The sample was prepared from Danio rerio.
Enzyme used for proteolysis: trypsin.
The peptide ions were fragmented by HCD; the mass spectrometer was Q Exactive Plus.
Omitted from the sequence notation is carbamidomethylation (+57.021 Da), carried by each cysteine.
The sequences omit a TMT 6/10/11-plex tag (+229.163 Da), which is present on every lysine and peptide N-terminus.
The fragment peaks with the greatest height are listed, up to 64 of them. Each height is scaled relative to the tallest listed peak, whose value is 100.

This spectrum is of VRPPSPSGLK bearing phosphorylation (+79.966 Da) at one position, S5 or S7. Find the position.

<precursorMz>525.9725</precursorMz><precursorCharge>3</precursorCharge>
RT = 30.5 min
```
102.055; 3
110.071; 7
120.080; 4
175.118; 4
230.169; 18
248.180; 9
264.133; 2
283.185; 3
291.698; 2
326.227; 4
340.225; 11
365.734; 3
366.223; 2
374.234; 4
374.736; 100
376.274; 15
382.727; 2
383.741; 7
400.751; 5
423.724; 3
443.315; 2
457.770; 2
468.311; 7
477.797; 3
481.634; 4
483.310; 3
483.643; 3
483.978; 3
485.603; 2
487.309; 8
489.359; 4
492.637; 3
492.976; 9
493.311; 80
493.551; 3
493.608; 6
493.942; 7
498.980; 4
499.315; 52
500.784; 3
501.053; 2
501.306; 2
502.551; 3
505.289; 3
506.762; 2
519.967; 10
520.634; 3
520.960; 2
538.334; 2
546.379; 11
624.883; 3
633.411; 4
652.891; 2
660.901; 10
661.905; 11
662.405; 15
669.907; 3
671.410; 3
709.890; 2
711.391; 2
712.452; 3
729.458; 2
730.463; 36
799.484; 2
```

y5(2+) at 365.734, y4 at 633.411 and y5 at 730.463: consistent with S5, not with S7. The modification sits at S5, so the peptide is VRPPS[+79.9663]PSGLK.

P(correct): 99%
Identified fragments:
230.17,whole tag
283.19,b3-NH3(2+)
291.70,b3(2+)
340.23,b4(2+)
365.73,y5(2+)
374.74,b5-H3PO4(2+)
376.27,y1
423.72,b5(2+)
468.31,b2-NH3
489.36,y2
493.31,precursor-H3PO4(3+)
506.76,b7-H2O(2+)
519.97,precursor-H2O(3+)
546.38,y3
633.41,y4
712.45,y5-H2O
730.46,y5
799.48,y6-H3PO4